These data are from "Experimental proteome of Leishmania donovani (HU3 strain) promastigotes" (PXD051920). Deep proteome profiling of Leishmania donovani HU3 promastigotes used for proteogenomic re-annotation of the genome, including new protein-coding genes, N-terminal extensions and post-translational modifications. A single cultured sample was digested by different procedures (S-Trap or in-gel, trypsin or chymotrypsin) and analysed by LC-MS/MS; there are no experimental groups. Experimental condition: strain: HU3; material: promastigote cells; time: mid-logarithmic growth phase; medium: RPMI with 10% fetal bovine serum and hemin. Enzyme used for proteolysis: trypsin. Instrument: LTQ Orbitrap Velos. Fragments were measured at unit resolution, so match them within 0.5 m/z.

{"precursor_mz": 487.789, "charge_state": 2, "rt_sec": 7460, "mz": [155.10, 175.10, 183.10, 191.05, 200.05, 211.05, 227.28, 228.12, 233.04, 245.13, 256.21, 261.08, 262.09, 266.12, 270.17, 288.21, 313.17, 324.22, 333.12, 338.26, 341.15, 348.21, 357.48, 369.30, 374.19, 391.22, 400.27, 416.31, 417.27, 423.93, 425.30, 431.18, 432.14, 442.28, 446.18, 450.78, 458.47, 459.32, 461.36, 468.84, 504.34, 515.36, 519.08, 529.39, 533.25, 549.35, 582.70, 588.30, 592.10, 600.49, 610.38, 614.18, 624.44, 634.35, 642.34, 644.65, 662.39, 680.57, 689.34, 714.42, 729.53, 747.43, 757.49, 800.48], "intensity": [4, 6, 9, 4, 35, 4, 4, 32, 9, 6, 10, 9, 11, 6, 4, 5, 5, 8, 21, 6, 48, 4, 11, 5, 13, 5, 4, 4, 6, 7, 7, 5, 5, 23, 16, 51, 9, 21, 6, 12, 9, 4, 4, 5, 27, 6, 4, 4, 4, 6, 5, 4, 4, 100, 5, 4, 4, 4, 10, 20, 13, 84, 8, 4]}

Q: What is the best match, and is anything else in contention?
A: {"NLLTSLASR": 0.99}

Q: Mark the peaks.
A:
m/z 175.10: y1 +R
m/z 262.09: y2 +S
m/z 333.12: y3 +A
m/z 446.18: y4 +L
m/z 533.25: y5 +S
m/z 634.35: y6 +T
m/z 747.43: y7 +L
m/z 374.19: y7++
m/z 228.12: b2 +NL
m/z 341.15: b3 +L
m/z 442.28: b4 +T
m/z 529.39: b5 +S
m/z 642.34: b6 +L
m/z 800.48: b8 +AS
m/z 245.13: y2-NH3
m/z 211.05: b2-NH3
m/z 324.22: b3-NH3
m/z 200.05: a2
m/z 313.17: a3

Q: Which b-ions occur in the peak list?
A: b2, b3, b4, b5, b6 and b8.

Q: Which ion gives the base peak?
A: The peak at m/z 634.35 belongs to y6, i.e. the last 6 residues (TSLASR), charge 1+.